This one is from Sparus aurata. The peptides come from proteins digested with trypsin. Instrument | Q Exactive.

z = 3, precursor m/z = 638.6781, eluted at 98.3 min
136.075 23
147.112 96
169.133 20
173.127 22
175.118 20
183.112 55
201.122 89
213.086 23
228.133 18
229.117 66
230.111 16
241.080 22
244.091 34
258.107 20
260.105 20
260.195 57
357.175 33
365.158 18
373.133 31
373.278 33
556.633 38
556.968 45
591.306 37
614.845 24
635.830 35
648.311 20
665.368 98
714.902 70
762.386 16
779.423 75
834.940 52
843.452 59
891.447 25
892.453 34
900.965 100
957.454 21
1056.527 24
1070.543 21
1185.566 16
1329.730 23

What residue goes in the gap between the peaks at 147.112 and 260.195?
It works out to 113.083, which fits leucine or isoleucine (L/I) (residue mass 113.084).

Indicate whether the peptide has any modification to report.
No modification to report.

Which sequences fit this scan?
  LDQEVTEVDRNIELLK (0.99)

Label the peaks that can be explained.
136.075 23 unknown
147.112 96 y_1
169.133 20 unknown
173.127 22 unknown
175.118 20 unknown
183.112 55 unknown
201.122 89 a_2
213.086 23 unknown
228.133 18 internal-NI
229.117 66 b_2
230.111 16 internal-QE-CO
241.080 22 unknown
244.091 34 internal-DQ
258.107 20 internal-QE
260.105 20 unknown
260.195 57 y_2
357.175 33 b_3
365.158 18 unknown
373.133 31 internal-DQE
373.278 33 y_3
556.633 38 unknown
556.968 45 unknown
591.306 37 unknown
614.845 24 y_10^2
635.830 35 unknown
648.311 20 unknown
665.368 98 y_11^2
714.902 70 y_12^2
762.386 16 unknown
779.423 75 y_13^2
834.940 52 y_14-NH3^2
843.452 59 y_14^2
891.447 25 unknown
892.453 34 y_15-NH3^2
900.965 100 y_15^2
957.454 21 unknown
1056.527 24 unknown
1070.543 21 unknown
1185.566 16 b_10
1329.730 23 y_11

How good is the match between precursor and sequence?
theoretical_mz=638.6775; error=+1.0 ppm.

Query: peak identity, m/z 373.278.
What appears at m/z 373.278 is y_3, namely the last 3 residues (LLK), charge 1+.